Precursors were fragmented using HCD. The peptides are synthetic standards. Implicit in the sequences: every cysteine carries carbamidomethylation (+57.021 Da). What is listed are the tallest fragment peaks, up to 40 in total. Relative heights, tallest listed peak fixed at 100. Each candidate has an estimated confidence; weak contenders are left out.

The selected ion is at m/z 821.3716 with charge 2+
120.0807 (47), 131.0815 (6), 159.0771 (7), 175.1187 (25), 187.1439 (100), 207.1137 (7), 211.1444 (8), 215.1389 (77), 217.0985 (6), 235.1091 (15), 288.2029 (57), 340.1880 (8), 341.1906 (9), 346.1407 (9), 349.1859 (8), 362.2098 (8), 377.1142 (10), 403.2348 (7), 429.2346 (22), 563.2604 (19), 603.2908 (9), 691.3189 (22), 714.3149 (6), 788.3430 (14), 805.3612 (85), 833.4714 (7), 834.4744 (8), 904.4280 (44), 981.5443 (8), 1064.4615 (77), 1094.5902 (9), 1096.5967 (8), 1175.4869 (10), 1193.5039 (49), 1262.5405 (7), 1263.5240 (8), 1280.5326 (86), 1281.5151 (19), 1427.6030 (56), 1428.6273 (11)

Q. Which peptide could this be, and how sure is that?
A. TLFSECVNQCDIR
Confidence: 0.99
Runners-up: none found

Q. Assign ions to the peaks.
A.
| m/z | ion |
|---|---|
| 120.08 | Imm-F |
| 175.12 | y1 |
| 187.14 | a2 |
| 207.11 | internal-FS-CO |
| 215.14 | b2 |
| 217.10 | internal-FS-H2O |
| 235.11 | internal-FS |
| 288.20 | y2 |
| 362.21 | b3 |
| 377.11 | internal-SEC |
| 563.26 | y4 |
| 691.32 | y5 |
| 788.34 | y6-NH3 |
| 805.36 | y6 |
| 904.43 | y7 |
| 1064.46 | y8 |
| 1175.49 | y9-H2O |
| 1193.50 | y9 |
| 1280.53 | y10 |
| 1427.60 | y11 |

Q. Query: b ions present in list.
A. b2 and b3.

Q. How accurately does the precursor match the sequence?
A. Computed m/z 821.3716, giving 0.0 ppm error.

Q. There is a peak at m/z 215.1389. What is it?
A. The m/z 215.1389 peak is b2, meaning the first 2 residues (TL), charge 1+.